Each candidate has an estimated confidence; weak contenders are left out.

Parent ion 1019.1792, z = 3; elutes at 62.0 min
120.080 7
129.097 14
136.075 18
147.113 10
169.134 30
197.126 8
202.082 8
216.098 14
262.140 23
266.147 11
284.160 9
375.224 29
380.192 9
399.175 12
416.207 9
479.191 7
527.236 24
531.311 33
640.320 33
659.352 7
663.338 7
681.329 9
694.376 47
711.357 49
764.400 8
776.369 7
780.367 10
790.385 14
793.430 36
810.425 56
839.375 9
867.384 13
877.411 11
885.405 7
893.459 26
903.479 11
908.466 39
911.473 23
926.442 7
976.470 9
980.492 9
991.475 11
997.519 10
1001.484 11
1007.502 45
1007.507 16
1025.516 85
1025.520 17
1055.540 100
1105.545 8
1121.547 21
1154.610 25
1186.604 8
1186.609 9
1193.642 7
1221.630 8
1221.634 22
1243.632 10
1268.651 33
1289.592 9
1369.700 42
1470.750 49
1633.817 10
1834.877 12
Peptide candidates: {"FNHQLAVTNPVSNYTTNVFDVYGVIDK": "99%"}
Formula: C139H207N35O43
Calculated mass: 3054.5087 Da
Precursor mass error: +2.3 ppm
Explained intensity: 75%
Bond coverage: 20 of 26
Neutral mass: 3054.516 Da
Order not shown by the fragments: F1-H3, P10-V11, S12-N13, D20-V21, G23-V24
Ions assigned: 147.113 is y1, 262.140 is y2, 375.224 is y3, 531.311 is y5, 694.376 is y6, 908.466 is y8, 1055.540 is y9, 1154.610 is y10, 1268.651 is y11, 1369.700 is y12, 1470.750 is y13, 1633.817 is y14, 1834.877 is y16, 399.175 is b3, 527.236 is b4, 640.320 is b5, 711.357 is b6, 810.425 is b7, 911.473 is b8, 1025.516 is b9, 1221.634 is b11, 1007.502 is y18-NH3++, 893.459 is b8-H2O, 1007.507 is b9-H2O, 1105.545 is b10-NH3, 997.519 is a9, 1193.642 is a11, 169.134 is internal PV-CO, 197.126 is internal PV, 202.082 is internal SN, 216.098 is internal TN, 284.160 is internal PVS, 120.080 is imm F, 136.075 is imm Y

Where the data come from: Digested with trypsin.